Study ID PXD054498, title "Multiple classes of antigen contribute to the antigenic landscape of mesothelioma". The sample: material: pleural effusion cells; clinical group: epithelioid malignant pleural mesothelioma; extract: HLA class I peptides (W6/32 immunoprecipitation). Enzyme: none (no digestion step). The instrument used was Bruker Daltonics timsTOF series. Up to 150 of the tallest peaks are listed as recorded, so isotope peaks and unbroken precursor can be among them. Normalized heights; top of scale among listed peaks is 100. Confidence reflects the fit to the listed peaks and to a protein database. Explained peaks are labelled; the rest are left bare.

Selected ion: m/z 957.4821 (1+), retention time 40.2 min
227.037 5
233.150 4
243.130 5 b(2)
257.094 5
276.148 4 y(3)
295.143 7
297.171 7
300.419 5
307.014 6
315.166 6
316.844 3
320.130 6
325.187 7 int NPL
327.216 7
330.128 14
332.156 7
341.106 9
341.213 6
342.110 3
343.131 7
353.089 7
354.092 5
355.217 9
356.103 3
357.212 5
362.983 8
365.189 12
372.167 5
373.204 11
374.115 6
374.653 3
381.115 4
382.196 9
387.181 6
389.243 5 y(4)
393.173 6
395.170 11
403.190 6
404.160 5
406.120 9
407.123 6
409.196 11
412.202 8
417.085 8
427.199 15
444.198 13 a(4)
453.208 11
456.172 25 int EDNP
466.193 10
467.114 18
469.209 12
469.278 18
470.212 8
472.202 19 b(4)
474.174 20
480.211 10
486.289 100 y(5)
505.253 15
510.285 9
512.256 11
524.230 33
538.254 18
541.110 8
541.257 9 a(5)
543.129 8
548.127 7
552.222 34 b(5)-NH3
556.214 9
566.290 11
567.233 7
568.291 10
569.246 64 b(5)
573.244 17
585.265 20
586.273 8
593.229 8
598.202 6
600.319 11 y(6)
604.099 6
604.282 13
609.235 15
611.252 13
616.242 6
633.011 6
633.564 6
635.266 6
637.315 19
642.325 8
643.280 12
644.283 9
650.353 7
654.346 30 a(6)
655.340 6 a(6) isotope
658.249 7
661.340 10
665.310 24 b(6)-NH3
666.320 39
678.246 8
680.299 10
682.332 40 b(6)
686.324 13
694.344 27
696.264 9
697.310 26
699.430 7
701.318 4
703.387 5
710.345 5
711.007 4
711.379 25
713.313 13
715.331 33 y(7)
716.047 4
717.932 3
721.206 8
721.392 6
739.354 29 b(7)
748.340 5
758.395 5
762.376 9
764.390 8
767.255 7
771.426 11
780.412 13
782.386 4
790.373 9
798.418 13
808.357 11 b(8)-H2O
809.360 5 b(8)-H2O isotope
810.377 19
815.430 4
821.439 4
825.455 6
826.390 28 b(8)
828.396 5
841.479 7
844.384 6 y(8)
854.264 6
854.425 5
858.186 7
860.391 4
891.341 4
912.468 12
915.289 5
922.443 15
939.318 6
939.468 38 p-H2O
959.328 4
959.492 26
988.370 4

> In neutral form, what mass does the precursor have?
956.475 Da = 1 × (m/z − 1.00728).

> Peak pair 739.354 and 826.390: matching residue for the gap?
Between the peaks lies a gap of 87.036, matching serine (S), for which the residue mass is 87.032.

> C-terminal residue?
Leucine or isoleucine, written L/I.

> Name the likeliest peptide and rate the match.
IEDNPLGSL [very strong]